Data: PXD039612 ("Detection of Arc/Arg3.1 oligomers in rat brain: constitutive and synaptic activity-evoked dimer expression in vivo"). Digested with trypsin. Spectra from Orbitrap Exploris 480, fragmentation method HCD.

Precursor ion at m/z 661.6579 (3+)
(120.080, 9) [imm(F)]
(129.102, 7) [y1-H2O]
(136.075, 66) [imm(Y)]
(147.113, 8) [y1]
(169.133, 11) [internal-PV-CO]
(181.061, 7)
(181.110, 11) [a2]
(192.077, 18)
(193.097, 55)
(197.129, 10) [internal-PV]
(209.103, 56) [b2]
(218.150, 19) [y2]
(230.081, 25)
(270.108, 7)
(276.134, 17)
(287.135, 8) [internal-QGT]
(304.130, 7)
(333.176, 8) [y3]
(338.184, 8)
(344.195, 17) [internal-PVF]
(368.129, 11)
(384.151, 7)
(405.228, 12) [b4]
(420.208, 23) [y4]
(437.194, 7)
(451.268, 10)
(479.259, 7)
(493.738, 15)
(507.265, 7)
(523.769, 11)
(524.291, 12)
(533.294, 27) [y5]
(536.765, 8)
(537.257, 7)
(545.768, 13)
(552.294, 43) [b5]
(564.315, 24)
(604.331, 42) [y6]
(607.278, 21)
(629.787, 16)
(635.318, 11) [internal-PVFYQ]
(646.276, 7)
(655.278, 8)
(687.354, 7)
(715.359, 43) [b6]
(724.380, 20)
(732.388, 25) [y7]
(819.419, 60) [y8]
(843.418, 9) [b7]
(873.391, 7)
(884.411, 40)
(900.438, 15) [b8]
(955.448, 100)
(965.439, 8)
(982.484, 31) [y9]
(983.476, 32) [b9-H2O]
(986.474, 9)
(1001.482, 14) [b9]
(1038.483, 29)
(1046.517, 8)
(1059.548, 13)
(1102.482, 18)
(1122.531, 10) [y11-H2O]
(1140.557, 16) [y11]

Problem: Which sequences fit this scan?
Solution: AHPVFYQGTYSQALSDAK
Match confidence: 0.99
Not ruled out: n/a

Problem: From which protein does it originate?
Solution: FAS-associated factor 2 (Faf2, Q5BK32), residues 51 to 68 (other genes whose proteins hold it: 1).

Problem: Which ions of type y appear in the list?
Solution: y1, y2, y3, y4, y5, y6, y7, y8, y9 and y11.

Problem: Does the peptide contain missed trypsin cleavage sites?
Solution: No missed sites.

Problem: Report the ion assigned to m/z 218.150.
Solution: Ion y2 is the peak at m/z 218.150: the last 2 residues (AK), charge 1+.